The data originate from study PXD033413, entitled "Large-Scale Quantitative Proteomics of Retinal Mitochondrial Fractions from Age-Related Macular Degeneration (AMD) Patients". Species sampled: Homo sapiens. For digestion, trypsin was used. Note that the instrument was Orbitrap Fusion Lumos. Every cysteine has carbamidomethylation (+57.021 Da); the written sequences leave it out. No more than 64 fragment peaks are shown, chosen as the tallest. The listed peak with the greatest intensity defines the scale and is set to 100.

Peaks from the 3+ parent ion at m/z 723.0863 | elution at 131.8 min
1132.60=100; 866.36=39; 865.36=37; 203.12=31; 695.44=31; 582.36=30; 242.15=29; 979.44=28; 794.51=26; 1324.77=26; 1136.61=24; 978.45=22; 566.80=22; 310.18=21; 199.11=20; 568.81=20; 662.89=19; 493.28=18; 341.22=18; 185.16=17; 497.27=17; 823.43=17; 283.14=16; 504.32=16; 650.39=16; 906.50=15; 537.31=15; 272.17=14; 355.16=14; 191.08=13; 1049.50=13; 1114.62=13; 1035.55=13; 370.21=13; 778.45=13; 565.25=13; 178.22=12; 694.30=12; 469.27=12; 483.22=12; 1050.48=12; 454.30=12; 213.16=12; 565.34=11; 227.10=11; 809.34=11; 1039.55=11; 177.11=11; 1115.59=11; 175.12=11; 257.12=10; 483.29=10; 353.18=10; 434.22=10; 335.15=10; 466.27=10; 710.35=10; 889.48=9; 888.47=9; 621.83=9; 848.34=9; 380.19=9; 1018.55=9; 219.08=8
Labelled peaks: a2 = 185.16; b2 = 213.16; y2 = 310.18; b3 = 341.22; internal QPE = 355.16; internal LQQ = 370.21; internal QLLV = 454.30; b4 = 469.27; internal QPEQ = 483.22; internal LQQL = 483.29; b5-NH3 = 565.34; y9^2 = 566.80; b5 = 582.36; y10-H2O^2 = 621.83; y5 = 650.39; b6 = 695.44; internal PEQQLN = 710.35; y6 = 778.45; b7 = 794.51; y7-NH3 = 889.48; y7 = 906.50; y8 = 1035.55; y9 = 1132.60
Match: VLQQLLVLQPEQQLNIYK (confidence 99%)
Mods: none; Elemental formula: C100H167N25O28; Calculated mass: 2166.2412 Da; Intensity explained: 40%; Backbone bonds with an ion: 12 of 17; Protein's organism: Homo sapiens; Observed mass: 2166.237 Da; Order not fixed by the main ion series: V1-L2, L8-Q9, L14-I16, Y17-K18